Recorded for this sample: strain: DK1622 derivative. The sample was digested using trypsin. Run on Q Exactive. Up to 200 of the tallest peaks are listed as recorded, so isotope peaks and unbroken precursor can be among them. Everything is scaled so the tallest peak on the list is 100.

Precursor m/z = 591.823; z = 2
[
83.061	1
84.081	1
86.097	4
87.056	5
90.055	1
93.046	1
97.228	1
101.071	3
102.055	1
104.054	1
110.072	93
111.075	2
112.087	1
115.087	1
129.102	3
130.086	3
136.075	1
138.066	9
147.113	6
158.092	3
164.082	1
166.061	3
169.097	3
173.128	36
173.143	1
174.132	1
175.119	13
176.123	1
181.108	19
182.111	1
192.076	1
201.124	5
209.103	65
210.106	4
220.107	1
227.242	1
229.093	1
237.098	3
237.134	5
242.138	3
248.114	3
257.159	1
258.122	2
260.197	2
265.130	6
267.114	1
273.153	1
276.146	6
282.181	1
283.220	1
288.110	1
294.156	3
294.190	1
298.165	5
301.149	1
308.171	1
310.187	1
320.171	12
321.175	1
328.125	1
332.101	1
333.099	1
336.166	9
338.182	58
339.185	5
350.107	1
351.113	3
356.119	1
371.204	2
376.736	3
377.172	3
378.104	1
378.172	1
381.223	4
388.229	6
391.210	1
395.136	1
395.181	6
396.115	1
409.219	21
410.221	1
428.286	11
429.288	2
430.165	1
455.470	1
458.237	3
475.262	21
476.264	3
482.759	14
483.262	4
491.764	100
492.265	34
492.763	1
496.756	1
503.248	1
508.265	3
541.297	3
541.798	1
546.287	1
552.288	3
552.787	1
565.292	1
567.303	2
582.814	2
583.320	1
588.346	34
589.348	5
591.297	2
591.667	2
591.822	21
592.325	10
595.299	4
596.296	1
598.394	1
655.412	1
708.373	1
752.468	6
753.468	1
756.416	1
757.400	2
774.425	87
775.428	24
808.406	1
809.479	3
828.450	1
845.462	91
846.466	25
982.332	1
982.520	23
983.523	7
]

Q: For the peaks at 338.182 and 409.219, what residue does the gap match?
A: Peak-to-peak difference 71.037; matches alanine (A), residue mass 71.037.

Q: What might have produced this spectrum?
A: TVHAWLSGGVR
Assignment confidence: secure, 99%

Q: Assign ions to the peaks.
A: 86.097 [L/I immonium], 110.072 [H immonium], 111.075 [H immonium 13C], 112.087 [R-NH3 immonium], 158.092 [y1-NH3], 173.128 [a2], 174.132 [a2 13C], 175.119 [y1], 176.123 [y1 13C], 181.108 [internal-HA-CO], 182.111 [internal-HA-CO 13C], 201.124 [b2], 209.103 [internal-HA], 210.106 [internal-HA 13C], 237.134 [internal-VH], 257.159 [y2-NH3], 258.122 [internal-AW], 301.149 [internal-SGGV], 308.171 [internal-VHA], 310.187 [a3], 320.171 [b3-H2O], 321.175 [b3-H2O 13C], 338.182 [b3], 339.185 [b3 13C], 371.204 [y4-NH3], 381.223 [a4], 388.229 [y4], 391.210 [b4-H2O], 395.181 [internal-HAW], 409.219 [b4], 410.221 [b4 13C], 458.237 [y5-NH3], 475.262 [y5], 476.264 [y5 13C], 482.759 [y9-H2O++], 483.262 [y9-H2O++ 13C], 491.764 [y9++], 492.265 [y9++ 13C], 492.763 [y9++ 13C2], 508.265 [internal-HAWL], 541.297 [y10++], 541.798 [y10++ 13C], 567.303 [a5], 582.814 [parent-H2O++], 583.320 [parent-H2O++ 13C], 588.346 [y6], 589.348 [y6 13C], 591.822 [parent++], 592.325 [parent++ 13C], 595.299 [b5], 756.416 [y7-H2O], 757.400 [y7-NH3], 774.425 [y7], 775.428 [y7 13C], 845.462 [y8], 846.466 [y8 13C], 982.520 [y9], 983.523 [y9 13C]
Probably mixed in: GSNNGPGGLPAIK [z=2] - 147.113 [y1], 260.197 [y2], 428.286 [y4], 430.165 [b5], 598.394 [y6], 655.412 [y7], 752.468 [y8]